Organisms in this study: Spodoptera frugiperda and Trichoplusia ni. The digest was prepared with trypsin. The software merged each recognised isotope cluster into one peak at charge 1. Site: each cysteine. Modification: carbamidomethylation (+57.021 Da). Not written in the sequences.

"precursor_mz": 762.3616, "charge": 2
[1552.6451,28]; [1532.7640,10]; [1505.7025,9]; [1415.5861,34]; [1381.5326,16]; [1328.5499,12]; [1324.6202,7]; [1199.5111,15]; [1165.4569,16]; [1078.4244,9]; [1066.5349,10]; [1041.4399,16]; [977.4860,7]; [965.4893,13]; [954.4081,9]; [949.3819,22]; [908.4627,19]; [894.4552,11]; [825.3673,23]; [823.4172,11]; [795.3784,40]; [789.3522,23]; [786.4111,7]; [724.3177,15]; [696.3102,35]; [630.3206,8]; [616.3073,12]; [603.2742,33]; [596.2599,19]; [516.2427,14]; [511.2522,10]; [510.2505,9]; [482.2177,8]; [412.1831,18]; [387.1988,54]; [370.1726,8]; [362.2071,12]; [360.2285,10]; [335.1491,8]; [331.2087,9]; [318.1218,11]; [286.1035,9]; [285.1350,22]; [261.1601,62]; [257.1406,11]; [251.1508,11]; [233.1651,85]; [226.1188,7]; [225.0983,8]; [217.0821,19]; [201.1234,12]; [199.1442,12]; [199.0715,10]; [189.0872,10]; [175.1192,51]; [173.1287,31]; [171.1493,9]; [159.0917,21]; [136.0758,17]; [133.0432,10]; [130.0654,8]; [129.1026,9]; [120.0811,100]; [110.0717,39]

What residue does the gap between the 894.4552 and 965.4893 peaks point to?
Gap of 71.0341 observed, consistent with residue mass 71.0371 for alanine (A).

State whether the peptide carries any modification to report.
No, none.

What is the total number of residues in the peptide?
13 amino acid residues.

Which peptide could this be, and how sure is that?
- QAEETAAFEQIMR (almost certain, 99%)

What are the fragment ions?
imm. F at 120.08 | y(1)+ at 175.12 | y(8)+ at 965.49 | y(6)+ at 823.42 | y(7)+ at 894.46 | y(9)+ at 1066.53 | y(11)+ at 1324.62

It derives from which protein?
CREB-regulated transcription coactivator 3 isoform X1 (LOC118265806, A0A9R0CZN1, Spodoptera frugiperda), residues 18 to 30 (shared; other genes: 1).